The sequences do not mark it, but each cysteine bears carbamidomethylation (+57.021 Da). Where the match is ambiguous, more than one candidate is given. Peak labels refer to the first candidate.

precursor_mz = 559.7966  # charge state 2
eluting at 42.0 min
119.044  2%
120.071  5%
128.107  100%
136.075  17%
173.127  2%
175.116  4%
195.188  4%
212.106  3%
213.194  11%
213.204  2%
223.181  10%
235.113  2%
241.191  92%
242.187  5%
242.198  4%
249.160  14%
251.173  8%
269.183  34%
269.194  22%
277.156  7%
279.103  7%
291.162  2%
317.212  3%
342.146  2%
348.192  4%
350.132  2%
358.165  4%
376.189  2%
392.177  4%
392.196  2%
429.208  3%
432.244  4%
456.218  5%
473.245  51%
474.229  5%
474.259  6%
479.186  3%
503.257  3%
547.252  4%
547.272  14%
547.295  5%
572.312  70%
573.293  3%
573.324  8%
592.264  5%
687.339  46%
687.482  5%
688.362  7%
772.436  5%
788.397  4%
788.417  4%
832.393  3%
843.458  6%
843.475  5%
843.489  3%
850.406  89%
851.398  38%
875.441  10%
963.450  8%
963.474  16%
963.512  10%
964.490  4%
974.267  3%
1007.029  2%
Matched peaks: 128.107 [a1], 136.075 [immonium Y], 175.116 [y1], 241.191 [a2], 242.198 [a2 M+1], 249.160 [int LY-CO], 251.173 [b2-H2O], 269.183 [b2], 277.156 [int LY], 376.189 [y3], 392.177 [int LYD], 432.244 [b3], 456.218 [y4-NH3], 473.245 [y4], 547.272 [b4], 572.312 [y5], 573.324 [y5 M+1], 687.339 [y6], 832.393 [y7-H2O], 850.406 [y7], 851.398 [y7 M+1], 963.474 [y8], 964.490 [y8 M+1]
Candidate sequences:
1) [Acetyl]-LLYDVPNSR [0.85]
Chemical formula: C50H79N13O16 | Monoisotopic mass: 1117.5768 Da | Matched intensity: 75% | Bond coverage: 7 of 8 | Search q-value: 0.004 | Measured neutral mass: 1117.579 Da | Order not shown by the fragments: N7-S8

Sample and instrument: The sample derives from Vitis vinifera. The study optimises a vacuum-infiltration-centrifugation method to extract apoplastic fluid from grapevine leaves for simultaneous proteome and metabolome profiling. Two cultivars, Trincadeira and Regent, were sampled from clonal plants. Proteins were fractionated by 1D gel and digested in-gel. Recorded for this sample: material: leaf apoplastic fluid; extract: apoplastic proteins, methanol/ammonium acetate precipitated, in-gel trypsin digest. enzyme=trypsin. The experiment used TripleTOF 6600 as its mass spectrometer.